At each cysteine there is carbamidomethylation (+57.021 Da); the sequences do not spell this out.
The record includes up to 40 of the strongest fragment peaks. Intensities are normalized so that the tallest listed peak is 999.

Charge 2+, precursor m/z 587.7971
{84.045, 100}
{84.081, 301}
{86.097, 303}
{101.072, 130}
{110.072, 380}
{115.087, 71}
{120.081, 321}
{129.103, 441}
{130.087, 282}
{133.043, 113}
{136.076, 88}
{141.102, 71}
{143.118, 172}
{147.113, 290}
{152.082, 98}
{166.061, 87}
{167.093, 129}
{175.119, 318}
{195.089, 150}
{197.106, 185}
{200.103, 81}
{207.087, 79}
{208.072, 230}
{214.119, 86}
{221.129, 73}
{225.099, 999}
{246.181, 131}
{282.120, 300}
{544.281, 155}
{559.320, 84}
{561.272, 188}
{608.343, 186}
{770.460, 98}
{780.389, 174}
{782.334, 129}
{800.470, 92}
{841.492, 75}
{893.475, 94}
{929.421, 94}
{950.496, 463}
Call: SHGLGDTGGFVK
ID confidence: almost certain, 99%
Modifications: none
Formula: C51H79N15O17
Precursor neutral mass: 1173.580 Da
Order not shown by the fragments: G5-D6, T7-F10
Identified fragments: 84.081 (imm(K-NH3)); 86.097 (imm(L/I)); 110.072 (imm(H)); 120.081 (imm(F)); 129.103 (y(1)-H2O+); 130.087 (y(1)-NH3+); 147.113 (y(1)+); 167.093 (int(HG-CO)); 195.089 (int(HG)); 197.106 (a(2)+); 207.087 (b(2)-H2O+); 225.099 (b(2)+); 246.181 (y(2)+); 282.120 (b(3)+); 544.281 (y(11)++); 608.343 (y(6)+); 780.389 (y(8)+); 893.475 (y(9)+); 929.421 (b(10)+); 950.496 (y(10)+)

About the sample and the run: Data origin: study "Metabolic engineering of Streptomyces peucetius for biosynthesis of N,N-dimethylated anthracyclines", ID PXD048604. In terms of species, the sample is from Streptomyces peucetius subsp. caesius. For digestion, trypsin was used. Run on Q Exactive HF, fragmented with HCD.